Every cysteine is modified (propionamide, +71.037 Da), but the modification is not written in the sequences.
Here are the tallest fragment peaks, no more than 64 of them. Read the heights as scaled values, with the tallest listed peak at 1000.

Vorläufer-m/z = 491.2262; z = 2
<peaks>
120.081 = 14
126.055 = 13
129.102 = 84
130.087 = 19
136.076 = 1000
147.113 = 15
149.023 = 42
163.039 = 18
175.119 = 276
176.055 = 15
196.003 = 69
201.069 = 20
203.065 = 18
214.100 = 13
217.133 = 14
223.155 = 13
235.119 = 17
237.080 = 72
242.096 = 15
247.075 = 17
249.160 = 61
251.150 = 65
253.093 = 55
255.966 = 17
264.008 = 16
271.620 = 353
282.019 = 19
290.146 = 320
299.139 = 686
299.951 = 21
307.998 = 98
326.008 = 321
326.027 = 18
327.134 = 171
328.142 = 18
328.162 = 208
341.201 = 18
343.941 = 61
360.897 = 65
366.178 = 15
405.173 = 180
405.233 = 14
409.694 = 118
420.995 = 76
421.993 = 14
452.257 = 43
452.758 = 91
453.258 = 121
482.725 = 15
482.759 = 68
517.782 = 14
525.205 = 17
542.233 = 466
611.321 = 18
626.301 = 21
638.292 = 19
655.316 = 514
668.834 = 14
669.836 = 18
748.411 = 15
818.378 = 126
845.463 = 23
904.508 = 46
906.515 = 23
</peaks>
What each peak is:
175.119  y1 +R
290.146  y2 +D
405.173  y3 +D
542.233  y4 +H
271.620  y4++
655.316  y5 +L
328.162  y5++
818.378  y6 +Y
409.694  y6++
327.134  b2 +YY
525.205  y4-NH3
638.292  y5-NH3
299.139  a2
223.155  internal LH-CO
251.150  internal LH
253.093  internal HD
366.178  internal LHD
136.076  imm. Y
Assignment: YYLHDDR
Match confidence: 99%
PTMs: none
Molecular formula: C44H60N12O14
Monoisotopic mass: 980.4352 Da
Precursor error: +2.7 ppm
Share of listed intensity explained: 71%
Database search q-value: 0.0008
Protein match: Thyroid hormone receptor-associated protein 3 (THRAP3, Q9Y2W1)
Residues: 880-886
Species: Homo sapiens
Measured neutral mass: 980.438 Da

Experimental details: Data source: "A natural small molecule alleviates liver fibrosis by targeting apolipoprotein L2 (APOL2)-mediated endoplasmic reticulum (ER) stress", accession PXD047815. Organism of origin: Homo sapiens. Experimental condition: strain: LX-2; material: cell lysate; treatment: TGF-β1. Proteins were digested with trypsin. The mass spectrometer used was Q Exactive, with HCD as the fragmentation method.